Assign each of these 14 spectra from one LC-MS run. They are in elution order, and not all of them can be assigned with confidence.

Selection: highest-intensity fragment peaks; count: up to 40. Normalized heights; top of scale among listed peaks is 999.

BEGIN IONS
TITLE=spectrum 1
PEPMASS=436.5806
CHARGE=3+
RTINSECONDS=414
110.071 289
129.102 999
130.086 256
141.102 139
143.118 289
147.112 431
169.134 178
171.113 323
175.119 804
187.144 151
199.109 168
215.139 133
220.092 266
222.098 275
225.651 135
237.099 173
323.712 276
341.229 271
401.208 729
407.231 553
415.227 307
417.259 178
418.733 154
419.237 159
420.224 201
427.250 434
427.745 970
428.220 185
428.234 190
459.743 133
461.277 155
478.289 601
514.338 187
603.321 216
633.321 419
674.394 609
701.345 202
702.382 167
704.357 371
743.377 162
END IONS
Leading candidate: ALRHPVEDNKK via the M+1 peak
ID confidence: 99%
Other contenders: none found
Calculated mass: 1305.7153 Da
Species: Akkermansia muciniphila
Peak labels: 110.071 = immonium H; 129.102 = y1-H2O; 130.086 = y1-NH3; 147.112 = y1; 341.229 = b3; 415.227 = y7 2+; 459.743 = b8 2+; 478.289 = b4; 633.321 = y5

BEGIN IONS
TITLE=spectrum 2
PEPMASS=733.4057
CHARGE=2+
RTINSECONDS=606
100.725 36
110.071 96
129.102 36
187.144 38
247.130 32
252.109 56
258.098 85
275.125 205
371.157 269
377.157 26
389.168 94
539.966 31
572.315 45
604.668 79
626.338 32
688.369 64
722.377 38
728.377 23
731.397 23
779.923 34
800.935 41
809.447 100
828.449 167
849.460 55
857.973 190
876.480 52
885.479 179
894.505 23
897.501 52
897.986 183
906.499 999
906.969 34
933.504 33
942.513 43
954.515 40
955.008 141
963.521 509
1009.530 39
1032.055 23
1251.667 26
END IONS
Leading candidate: TINKN(deam)GAYNTLKK
ID confidence: 70%
Other contenders: none found
Peak labels: 129.102 = y1-H2O; 187.144 = a2; 626.338 = y11 2+; 894.505 = y8; 1009.530 = y9; 1251.667 = y11

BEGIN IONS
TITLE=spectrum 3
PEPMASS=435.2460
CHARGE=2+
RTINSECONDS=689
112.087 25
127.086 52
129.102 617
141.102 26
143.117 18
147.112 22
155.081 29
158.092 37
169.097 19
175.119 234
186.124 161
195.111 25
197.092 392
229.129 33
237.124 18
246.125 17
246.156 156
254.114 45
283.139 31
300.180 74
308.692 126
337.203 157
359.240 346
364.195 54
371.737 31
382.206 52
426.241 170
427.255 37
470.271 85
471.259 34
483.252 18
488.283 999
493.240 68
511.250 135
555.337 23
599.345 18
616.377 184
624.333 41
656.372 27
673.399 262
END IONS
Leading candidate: VN(-nh3)GKELAR
ID confidence: 75%
Other contenders: none found
Peak labels: 112.087 = immonium R-NH3; 158.092 = y1-NH3; 169.097 = a2; 175.119 = y1; 186.124 = internal-GK; 197.092 = b2; 229.129 = y2-NH3; 246.156 = y2; 254.114 = b3; 283.139 = internal-N(-nh3)GK; 300.180 = y5-NH3 2+; 308.692 = y5 2+; 337.203 = y6 2+; 359.240 = y3; 364.195 = b4-H2O; 382.206 = b4; 426.241 = prec-H2O 2+; 470.271 = y4-H2O; 471.259 = y4-NH3; 488.283 = y4; 493.240 = b5-H2O; 511.250 = b5; 599.345 = y5-NH3; 616.377 = y5; 624.333 = b6; 656.372 = y6-NH3; 673.399 = y6

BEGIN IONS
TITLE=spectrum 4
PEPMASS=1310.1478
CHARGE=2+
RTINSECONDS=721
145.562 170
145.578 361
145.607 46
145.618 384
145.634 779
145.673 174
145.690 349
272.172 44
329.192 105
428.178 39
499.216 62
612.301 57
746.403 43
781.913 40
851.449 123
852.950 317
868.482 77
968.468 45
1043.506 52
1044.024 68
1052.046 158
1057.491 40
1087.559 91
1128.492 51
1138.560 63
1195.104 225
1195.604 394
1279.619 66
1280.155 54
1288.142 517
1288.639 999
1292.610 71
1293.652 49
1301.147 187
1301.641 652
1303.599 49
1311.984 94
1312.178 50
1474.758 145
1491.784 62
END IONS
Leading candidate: TENTAPATEAAAPAQAQQPATGGRGPR
ID confidence: 90%
Other contenders: none found
Calculated mass: 2618.2797 Da
Species: Akkermansia muciniphila
Peak labels: 272.172 = y2; 329.192 = y3; 428.178 = b4-H2O; 499.216 = b5-H2O; 746.403 = y15 2+; 781.913 = y16 2+; 851.449 = y9-NH3; 852.950 = y18 2+; 868.482 = y9; 1043.506 = y22-NH3 2+; 1052.046 = y22 2+; 1057.491 = b11; 1087.559 = y23 2+; 1195.104 = y25 2+; 1195.604 = y25 2+ iso1; 1301.147 = prec-H2O 2+; 1301.641 = prec-NH3 2+; 1474.758 = y15-NH3; 1491.784 = y15

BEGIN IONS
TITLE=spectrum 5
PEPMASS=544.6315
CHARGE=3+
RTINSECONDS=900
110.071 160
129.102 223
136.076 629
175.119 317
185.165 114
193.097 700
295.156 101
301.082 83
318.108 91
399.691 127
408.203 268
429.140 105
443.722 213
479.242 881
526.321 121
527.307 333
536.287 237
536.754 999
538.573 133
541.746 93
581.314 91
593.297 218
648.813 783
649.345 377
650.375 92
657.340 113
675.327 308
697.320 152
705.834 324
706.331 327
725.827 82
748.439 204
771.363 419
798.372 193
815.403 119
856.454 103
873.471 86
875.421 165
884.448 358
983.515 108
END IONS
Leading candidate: LREEEGGLVLC(pam)SKK
ID confidence: 30%
Other contenders: none found
Peak labels: 129.102 = y1-H2O; 536.287 = y4; 697.320 = b6-NH3; 748.439 = y6; 771.363 = b7; 856.454 = a8; 884.448 = b8; 983.515 = b9

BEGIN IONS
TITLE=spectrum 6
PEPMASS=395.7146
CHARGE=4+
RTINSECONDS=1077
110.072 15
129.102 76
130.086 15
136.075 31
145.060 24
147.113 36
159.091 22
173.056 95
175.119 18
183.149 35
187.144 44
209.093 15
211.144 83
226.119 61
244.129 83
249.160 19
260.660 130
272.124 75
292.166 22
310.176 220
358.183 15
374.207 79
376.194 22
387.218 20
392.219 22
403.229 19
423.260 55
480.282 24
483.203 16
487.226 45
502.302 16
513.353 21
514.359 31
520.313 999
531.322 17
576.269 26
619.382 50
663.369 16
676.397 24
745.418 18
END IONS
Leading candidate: KTAIAHAWLTE(-h2o)GSGR
ID confidence: 15%
Other contenders: KTAIAHAWLT(-h2o)EGSGR - 10%; KT(-h2o)AIAHAWLTEGSGR - 10%
The fragments leave the site open.
Peak labels, assuming the first: 110.072 = immonium H; 159.091 = immonium W; 175.119 = y1; 358.183 = y4-H2O; 376.194 = y4; 487.226 = y5

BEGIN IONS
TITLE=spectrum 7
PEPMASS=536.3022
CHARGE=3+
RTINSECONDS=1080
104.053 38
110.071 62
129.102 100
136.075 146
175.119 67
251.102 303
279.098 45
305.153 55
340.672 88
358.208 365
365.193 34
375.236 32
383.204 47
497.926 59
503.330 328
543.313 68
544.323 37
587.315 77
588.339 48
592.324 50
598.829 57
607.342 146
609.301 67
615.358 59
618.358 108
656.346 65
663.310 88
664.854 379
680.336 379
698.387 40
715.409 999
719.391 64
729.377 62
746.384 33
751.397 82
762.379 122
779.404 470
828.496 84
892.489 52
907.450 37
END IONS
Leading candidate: (+26)-KNNPEAVIPDSRLK
ID confidence: 75%
Other contenders: none found
Peak labels: 129.102 = y1-H2O; 305.153 = b5 2+; 340.672 = b6 2+; 358.208 = y6 2+; 365.193 = b3-H2O; 383.204 = b3; 503.330 = y4; 607.342 = internal-PEAVIP; 609.301 = b5; 618.358 = y5; 663.310 = b6-NH3; 680.336 = b6; 698.387 = y6-NH3; 715.409 = y6; 762.379 = b7-NH3; 779.404 = b7; 828.496 = y7; 892.489 = b8

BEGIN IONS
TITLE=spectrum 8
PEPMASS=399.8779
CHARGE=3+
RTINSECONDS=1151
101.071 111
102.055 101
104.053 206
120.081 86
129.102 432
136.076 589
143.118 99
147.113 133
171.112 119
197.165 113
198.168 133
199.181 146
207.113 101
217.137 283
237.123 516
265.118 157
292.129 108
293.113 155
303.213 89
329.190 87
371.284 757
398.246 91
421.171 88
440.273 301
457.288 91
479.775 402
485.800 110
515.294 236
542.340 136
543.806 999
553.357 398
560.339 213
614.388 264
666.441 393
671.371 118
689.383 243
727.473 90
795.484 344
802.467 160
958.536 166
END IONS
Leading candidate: TYMLEN(deam)GKLK
ID confidence: 90%
Other contenders: none found
Calculated mass: 1196.6111 Da
Species: Akkermansia muciniphila
Peak labels: 102.055 = immonium E; 104.053 = immonium M; 129.102 = y1-H2O; 136.076 = immonium Y; 147.113 = y1; 237.123 = a2; 265.118 = b2; 560.339 = y5; 671.371 = y6-H2O; 689.383 = y6; 802.467 = y7

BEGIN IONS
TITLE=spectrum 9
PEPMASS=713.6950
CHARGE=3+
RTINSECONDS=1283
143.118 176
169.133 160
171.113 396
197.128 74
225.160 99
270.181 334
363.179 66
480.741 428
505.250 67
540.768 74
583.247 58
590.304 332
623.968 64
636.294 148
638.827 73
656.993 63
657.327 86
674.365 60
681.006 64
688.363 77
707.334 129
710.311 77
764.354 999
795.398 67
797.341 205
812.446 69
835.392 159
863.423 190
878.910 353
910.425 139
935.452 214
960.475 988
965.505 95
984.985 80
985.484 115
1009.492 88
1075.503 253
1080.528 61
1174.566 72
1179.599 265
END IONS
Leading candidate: VAVISHDDKVDPVGAC(pam)VGMR
ID confidence: 75%
Other contenders: none found
Peak labels: 143.118 = a2; 169.133 = internal-PV-CO; 171.113 = b2; 197.128 = internal-PV; 270.181 = b3; 363.179 = y3; 480.741 = y9 2+; 590.304 = b11 2+; 623.968 = y17 3+; 636.294 = y5; 638.827 = b12 2+; 656.993 = y18 3+; 657.327 = y18 3+ iso1; 688.363 = b13 2+; 707.334 = y6; 764.354 = y7; 835.392 = y15 2+; 863.423 = y8; 878.910 = y16 2+; 935.452 = y17 2+; 960.475 = y9; 965.505 = b9; 984.985 = y18 2+; 985.484 = y18 2+ iso1; 1075.503 = y10; 1174.566 = y11; 1179.599 = b11

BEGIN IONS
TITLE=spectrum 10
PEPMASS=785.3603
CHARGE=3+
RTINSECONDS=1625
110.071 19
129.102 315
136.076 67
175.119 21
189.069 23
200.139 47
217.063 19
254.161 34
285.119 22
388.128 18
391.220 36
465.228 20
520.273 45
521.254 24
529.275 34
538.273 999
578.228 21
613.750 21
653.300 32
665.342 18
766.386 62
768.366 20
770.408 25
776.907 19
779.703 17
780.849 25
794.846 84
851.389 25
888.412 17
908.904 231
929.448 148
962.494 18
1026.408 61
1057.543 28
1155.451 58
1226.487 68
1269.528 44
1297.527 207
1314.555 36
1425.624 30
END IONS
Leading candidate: YANNDM(ox)ADLEAKLQEADAAGAR via the M+1 peak
ID confidence: 35%
Other contenders: YAN(deam)NDM(ox)ADLEAKLQEADAAGAR - 10%; YANN(deam)DM(ox)ADLEAKLQEADAAGAR - 10%
The extra dalton could be deamidation or an isotope peak.
Peak labels, assuming the first: 136.076 = immonium Y; 175.119 = y1; 578.228 = b5; 665.342 = y13 2+; 888.412 = y9

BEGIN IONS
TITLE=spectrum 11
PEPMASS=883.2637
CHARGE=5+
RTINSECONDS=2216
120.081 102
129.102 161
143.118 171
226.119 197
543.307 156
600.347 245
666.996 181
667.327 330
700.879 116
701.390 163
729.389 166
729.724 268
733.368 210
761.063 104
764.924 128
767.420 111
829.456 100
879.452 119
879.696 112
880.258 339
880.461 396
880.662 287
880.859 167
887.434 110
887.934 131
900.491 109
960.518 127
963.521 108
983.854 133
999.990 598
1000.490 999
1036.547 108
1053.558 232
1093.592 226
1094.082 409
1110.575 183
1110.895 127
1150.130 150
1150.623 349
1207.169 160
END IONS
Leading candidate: AVVDGHPVVKN(deam)VYPHQIAFNLLPQIDSFTENGYTKEELK via the M+1 peak
ID confidence: 30%
Other contenders: AVVDGHPVVKNVYPHQIAFNLLPQIDSFTENGYTKEELK via the M+2 peak - 15%; AVVDGHPVVKNVYPHQ(deam)IAFNLLPQIDSFTENGYTKEELK via the M+1 peak - 5%
The extra dalton could be deamidation or an isotope peak.
Peak labels, assuming the first: 120.081 = immonium F; 129.102 = y1-H2O; 143.118 = a2; 666.996 = y17 3+; 667.327 = y17 3+ iso1; 729.724 = b20 3+; 767.420 = b21 3+; 879.452 = prec-H2O 5+; 887.434 = y15 2+; 887.934 = y15 2+ iso1; 963.521 = b18 2+; 999.990 = y17 2+; 1000.490 = y17 2+ iso1; 1094.082 = b20 2+; 1110.895 = b30 3+; 1150.623 = b21 2+; 1207.169 = b22 2+

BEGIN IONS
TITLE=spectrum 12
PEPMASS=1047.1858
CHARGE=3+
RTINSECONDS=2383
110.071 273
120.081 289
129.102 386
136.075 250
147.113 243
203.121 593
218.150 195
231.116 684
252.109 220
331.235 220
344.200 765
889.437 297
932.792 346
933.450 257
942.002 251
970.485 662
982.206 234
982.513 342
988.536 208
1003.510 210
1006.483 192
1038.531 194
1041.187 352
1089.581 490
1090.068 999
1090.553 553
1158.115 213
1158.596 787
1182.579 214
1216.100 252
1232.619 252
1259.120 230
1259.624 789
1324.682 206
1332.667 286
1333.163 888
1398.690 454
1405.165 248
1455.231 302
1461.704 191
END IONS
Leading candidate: MVLMFSDHPDIFEFINTKN(deam)RQEDIAK
ID confidence: 35%
Other contenders: MVLMFSDHPDIFEFIN(deam)TKNRQEDIAK - 30%; MVLMFSDHPDIFEFINTKNRQ(deam)EDIAK - 20%
The fragments leave the site open.
Peak labels, assuming the first: 110.071 = immonium H; 120.081 = immonium F; 129.102 = y1-H2O; 147.113 = y1; 203.121 = a2; 218.150 = y2; 231.116 = b2; 331.235 = y3; 344.200 = b3; 932.792 = y23 3+; 970.485 = y24 3+; 1003.510 = y25 3+; 1041.187 = prec-H2O 3+; 1090.068 = y18 2+; 1158.596 = y19 2+; 1216.100 = y20 2+; 1259.624 = y21 2+; 1333.163 = y22 2+; 1398.690 = y23 2+; 1405.165 = b23 2+; 1455.231 = y24 2+; 1461.704 = b24 2+

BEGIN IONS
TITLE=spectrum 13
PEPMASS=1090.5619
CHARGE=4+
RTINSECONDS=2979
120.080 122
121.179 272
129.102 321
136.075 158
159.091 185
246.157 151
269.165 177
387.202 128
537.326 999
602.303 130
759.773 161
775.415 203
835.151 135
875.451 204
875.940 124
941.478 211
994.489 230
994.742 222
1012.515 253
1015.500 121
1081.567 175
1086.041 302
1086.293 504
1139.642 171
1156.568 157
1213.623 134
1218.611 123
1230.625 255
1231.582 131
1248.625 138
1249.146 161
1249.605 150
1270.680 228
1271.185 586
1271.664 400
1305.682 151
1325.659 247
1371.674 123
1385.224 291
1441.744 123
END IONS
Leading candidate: LGITPQEHVNNITGQFLALWDRLGISNDGWASTTDPRHK via the M+1 peak
ID confidence: 55%
Other contenders: none found
Peak labels: 120.080 = immonium F; 129.102 = y1-H2O; 159.091 = immonium W; 269.165 = y4 2+; 537.326 = y4; 602.303 = b11 2+; 875.451 = b16 2+; 941.478 = y8; 994.489 = y9-H2O; 1012.515 = y9; 1086.041 = prec-NH3 4+; 1086.293 = prec-NH3 4+ iso1; 1156.568 = y20 2+; 1248.625 = y22 2+; 1385.224 = b25-H2O 2+

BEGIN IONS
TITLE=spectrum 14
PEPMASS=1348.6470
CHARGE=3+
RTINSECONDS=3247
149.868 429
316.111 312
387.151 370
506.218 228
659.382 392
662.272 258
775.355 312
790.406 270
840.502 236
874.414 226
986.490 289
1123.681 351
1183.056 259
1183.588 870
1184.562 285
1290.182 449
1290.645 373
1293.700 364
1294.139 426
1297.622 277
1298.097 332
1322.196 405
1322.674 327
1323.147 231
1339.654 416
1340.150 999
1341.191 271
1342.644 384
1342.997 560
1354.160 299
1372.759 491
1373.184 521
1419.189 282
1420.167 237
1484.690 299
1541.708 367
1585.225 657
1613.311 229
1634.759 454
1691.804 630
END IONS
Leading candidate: AEDAFQLVSDELMLDGNARQN(deam)LATFCQTWDEKQVR via the M+1 peak
ID confidence: 45%
Other contenders: AEDAFQLVSDELMLDGN(deam)ARQNLATFCQTWDEKQVR via the M+1 peak - 20%; AEDAFQLVSDELMLDGNARQ(deam)NLATFCQTWDEKQVR via the M+1 peak - 15%; AEDAFQLVSDELMLDGNARQNLATFCQ(deam)TWDEKQVR via the M+1 peak - 10%
Species: Akkermansia muciniphila
Peak labels, assuming the first: 316.111 = b3; 387.151 = b4; 659.382 = y5; 662.272 = b6; 775.355 = b7; 1297.622 = y22 2+; 1541.708 = y26 2+; 1585.225 = y27 2+; 1634.759 = y28 2+

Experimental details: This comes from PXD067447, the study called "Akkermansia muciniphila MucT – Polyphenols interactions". Origin (species): Akkermansia muciniphila ATCC BAA-835. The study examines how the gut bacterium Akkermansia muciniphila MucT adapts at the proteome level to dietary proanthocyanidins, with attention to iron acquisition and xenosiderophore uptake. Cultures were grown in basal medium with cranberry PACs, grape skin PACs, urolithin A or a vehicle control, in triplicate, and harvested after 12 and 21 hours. The sample: strain: MucT (ATCC BAA-835); material: cells; medium: basal medium; treatment: vehicle control; time: 21 h. Enzyme: trypsin. Mass spectrometer: Orbitrap Exploris 480. Fragmentation method: HCD.